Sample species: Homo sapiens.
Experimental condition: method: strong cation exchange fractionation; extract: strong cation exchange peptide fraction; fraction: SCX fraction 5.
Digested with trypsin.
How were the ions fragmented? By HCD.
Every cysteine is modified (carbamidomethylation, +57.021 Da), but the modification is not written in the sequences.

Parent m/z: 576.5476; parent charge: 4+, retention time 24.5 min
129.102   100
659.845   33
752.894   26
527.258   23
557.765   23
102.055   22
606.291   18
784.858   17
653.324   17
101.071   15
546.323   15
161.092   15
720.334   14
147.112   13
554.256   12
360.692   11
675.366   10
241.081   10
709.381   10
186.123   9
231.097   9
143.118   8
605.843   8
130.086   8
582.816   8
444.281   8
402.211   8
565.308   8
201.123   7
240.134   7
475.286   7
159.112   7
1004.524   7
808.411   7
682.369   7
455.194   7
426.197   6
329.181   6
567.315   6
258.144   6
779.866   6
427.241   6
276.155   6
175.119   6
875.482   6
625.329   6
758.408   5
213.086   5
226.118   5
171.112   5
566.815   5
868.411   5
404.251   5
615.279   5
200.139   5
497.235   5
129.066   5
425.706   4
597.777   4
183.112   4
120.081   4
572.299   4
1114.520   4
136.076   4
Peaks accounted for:
- 147.112: y1 +K
- 276.155: y2 +E
- 404.251: y3 +K
- 475.286: y4 +A
- 546.323: y5 +A
- 675.366: y6 +E
- 875.482: y8 +SL
- 1004.524: y9 +E
- 566.815: y10++ +K
- 659.845: y12++ +GE
- 709.381: y13++ +V
- 752.894: y14++ +S
- 682.369: y20+++
- 129.102: y1-H2O
- 130.086: y1-NH3
- 258.144: y2-H2O
- 329.181: y6-H2O++
- 808.411: y15-NH3++
- 241.081: b2-H2O
- 426.197: b4-H2O
- 497.235: b5-H2O
- 554.256: b6-H2O
- 653.324: b7-H2O
- 868.411: b9-H2O
- 102.055: a1
- 231.097: a2
- 101.071: immonium Q
- 567.315: y10++ isotope
Peptide matches:
  EEGKAGVQSVGEKESLEAAKEK | high, 99%
Chemical formula: C96H163N27O38; Calculated monoisotopic mass: 2302.1652 Da; Explained intensity: 56%; Backbone bonds with an ion: 13 of 21; Organism: Homo sapiens; Precursor neutral mass: 2302.161 Da; Stretches of unproven order: G3-Q8, G11-E12, S15-L16